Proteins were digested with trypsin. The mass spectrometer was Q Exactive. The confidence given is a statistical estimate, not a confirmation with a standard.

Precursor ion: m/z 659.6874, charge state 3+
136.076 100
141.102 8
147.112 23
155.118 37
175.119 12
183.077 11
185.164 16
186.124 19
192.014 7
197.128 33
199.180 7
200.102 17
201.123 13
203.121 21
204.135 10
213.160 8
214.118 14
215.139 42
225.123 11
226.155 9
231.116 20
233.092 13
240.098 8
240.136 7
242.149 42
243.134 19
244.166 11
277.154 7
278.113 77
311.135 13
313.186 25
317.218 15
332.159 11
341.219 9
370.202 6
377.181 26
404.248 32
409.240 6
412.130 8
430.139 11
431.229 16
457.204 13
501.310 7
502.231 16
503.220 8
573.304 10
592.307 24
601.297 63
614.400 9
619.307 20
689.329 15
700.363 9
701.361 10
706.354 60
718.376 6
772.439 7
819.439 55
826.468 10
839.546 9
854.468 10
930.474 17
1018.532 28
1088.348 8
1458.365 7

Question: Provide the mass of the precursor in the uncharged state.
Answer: In daltons, 1976.040, from (m/z − 1.00728) × 3.

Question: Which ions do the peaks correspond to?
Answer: {"imm(Y)": 136.076, "y1": 147.112, "internal VL-CO": 185.164, "internal NV-CO": 186.124, "internal QA": 200.102, "internal VL": 213.160, "internal NV": 214.118, "a2": 215.139, "b2-H2O": 225.123, "internal LQ": 242.149, "b2": 243.134, "internal IY": 277.154, "internal YN": 278.113, "internal NVV": 313.186, "y3": 317.218, "internal VLQ": 341.219, "internal YNV": 377.181, "y4": 404.248, "b4-H2O": 502.231, "y6": 592.307, "b5-H2O": 601.297, "b5": 619.307, "y7-NH3": 689.329, "b6-H2O": 700.363, "y7": 706.354, "b6": 718.376, "y8": 819.439, "y9-NH3": 930.474, "y10": 1018.532}

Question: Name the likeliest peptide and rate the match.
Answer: EIYNVVLQAQLNGMSGIK
Reliability: confident, 98%